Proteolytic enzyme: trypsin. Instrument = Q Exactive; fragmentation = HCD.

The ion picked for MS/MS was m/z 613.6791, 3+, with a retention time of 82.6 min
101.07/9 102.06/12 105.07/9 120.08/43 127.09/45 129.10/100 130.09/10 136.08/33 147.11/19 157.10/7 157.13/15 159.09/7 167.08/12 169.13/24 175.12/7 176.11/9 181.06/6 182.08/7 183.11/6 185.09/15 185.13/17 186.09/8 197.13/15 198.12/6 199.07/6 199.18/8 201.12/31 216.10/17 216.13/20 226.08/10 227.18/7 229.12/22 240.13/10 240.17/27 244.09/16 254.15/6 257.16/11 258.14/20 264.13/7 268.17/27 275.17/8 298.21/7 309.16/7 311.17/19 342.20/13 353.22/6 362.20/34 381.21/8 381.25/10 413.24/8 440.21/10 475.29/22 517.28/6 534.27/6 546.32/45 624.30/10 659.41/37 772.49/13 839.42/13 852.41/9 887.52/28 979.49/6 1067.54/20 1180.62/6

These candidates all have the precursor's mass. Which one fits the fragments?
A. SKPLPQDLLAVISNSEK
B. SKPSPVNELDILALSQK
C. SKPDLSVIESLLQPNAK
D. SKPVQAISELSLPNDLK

Answer: B
Per candidate, the matched b and y ions number 3 for A, 14 for B, 3 for C and 3 for D.

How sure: 99%
Annotated peaks:
Q immonium: 101.07
E immonium: 102.06
y1-H2O+: 129.10
y1-NH3+: 130.09
y1+: 147.11
b3++: 157.10
b2-H2O+: 198.12
b2+: 216.13
b5-H2O++: 240.13
y2-H2O+: 257.16
y2-NH3+: 258.14
y2+: 275.17
int ILA: 298.21
int PVN: 311.17
int LDI: 342.20
y3+: 362.20
int PSPV: 381.21
int DILA: 413.24
int PVNE: 440.21
y4+: 475.29
b10++: 534.27
y5+: 546.32
int PSPVNE: 624.30
y6+: 659.41
y7+: 772.49
b8+: 839.42
y8+: 887.52
b10+: 1067.54
b11+: 1180.62